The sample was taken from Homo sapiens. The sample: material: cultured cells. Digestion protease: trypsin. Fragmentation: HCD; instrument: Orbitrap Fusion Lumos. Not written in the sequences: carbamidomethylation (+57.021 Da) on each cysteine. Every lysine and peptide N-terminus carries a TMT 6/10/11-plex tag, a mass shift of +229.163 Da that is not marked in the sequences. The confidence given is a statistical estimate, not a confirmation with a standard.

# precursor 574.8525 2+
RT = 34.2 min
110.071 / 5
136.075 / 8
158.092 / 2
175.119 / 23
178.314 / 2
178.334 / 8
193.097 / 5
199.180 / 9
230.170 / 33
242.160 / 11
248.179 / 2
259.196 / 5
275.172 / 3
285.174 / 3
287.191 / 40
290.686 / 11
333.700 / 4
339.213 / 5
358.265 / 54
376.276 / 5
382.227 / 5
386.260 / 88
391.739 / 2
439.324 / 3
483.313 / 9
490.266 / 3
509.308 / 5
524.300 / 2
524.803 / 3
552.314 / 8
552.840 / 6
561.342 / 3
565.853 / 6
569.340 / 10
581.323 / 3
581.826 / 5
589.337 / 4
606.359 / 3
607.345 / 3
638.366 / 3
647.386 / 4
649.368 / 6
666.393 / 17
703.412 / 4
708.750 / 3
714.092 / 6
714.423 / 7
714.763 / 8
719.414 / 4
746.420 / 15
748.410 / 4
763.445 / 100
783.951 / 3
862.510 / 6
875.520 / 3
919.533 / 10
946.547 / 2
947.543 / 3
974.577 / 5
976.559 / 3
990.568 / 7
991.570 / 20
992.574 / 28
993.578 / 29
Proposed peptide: GVPPPPTVR [99%]
PTMs: only the fixed ones; Monoisotopic mass: 1147.6916 Da; Backbone bonds with an ion: 6 of 8; Organism: Homo sapiens; Observed mass: 1147.690 Da; Residues whose order the peaks leave open: P5-T7
Peaks accounted for: 158.092 y1-NH3; 175.119 y1; 230.170 cleaved tag; 259.196 a1; 285.174 y5++; 287.191 b1; 333.700 y6++; 358.265 a2; 382.227 y7++; 386.260 b2; 483.313 b3; 490.266 int PPPPT; 552.314 y5-NH3; 565.853 p-H2O++; 569.340 y5; 589.337 int PPPPTV; 649.368 y6-NH3; 666.393 y6; 746.420 y7-NH3; 763.445 y7; 862.510 y8; 875.520 b7